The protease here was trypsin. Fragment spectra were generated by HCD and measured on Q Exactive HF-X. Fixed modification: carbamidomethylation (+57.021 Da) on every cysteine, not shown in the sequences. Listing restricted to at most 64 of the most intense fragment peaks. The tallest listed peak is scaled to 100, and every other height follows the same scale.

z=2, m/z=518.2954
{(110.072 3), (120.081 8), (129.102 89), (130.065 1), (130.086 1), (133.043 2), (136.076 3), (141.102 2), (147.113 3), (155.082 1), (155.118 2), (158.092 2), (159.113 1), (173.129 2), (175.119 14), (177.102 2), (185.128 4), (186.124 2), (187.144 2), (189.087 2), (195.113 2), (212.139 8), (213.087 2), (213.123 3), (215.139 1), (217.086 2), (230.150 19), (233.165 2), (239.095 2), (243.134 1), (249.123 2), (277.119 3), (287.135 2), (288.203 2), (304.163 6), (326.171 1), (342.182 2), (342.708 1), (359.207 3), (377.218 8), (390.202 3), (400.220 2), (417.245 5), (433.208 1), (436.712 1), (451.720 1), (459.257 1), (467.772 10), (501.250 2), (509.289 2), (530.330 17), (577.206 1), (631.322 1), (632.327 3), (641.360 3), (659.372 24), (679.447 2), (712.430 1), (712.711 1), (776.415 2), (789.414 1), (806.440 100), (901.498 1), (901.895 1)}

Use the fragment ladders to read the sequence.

Neutral precursor mass: 1034.576 Da, from m/z 518.2954 at charge 2+.

Beginning at water plus a proton (19.018), read the y ions from the C-terminus:
y1 175.119: +156.101 = R
y2 304.163: +129.044 = E
y3 417.245: +113.082 = L/I
y4 530.330: +113.085 = L/I
y5 659.372: +129.042 = E
y6 806.440: +147.068 = F
Last y -> MH+ (whole peptide): 229.14 = a gap (could be K + T, in either order)

Series: b; read from: N-terminus; start: a proton (1.007):
b2 230.150: +229.143 = a gap (could be K + T, in either order)
b3 377.218: +147.068 = F

Combined: <gap 229.143>FELLER. These steps give only the mass of each gap. Read L as L or I.

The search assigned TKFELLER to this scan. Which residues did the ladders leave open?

229.143 = TK (calculated 229.143)
Total: 1034.576 Da calculated, 1034.576 Da from the precursor.

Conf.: firm
Annotation: 120.081 (Imm-F) | 158.092 (y1-NH3) | 175.119 (y1) | 212.139 (b2-H2O) | 213.123 (b2-NH3) | 215.139 (int EL-CO) | 230.150 (b2) | 243.134 (int EL) | 249.123 (int FE-CO) | 277.119 (int FE) | 287.135 (y2-NH3) | 304.163 (y2) | 359.207 (b3-H2O) | 377.218 (b3) | 390.202 (int FEL) | 400.220 (y3-NH3) | 417.245 (y3) | 459.257 (y7-NH3^2) | 467.772 (y7^2) | 509.289 (precursor-H2O^2) | 530.330 (y4) | 641.360 (y5-H2O) | 659.372 (y5) | 789.414 (y6-NH3) | 806.440 (y6)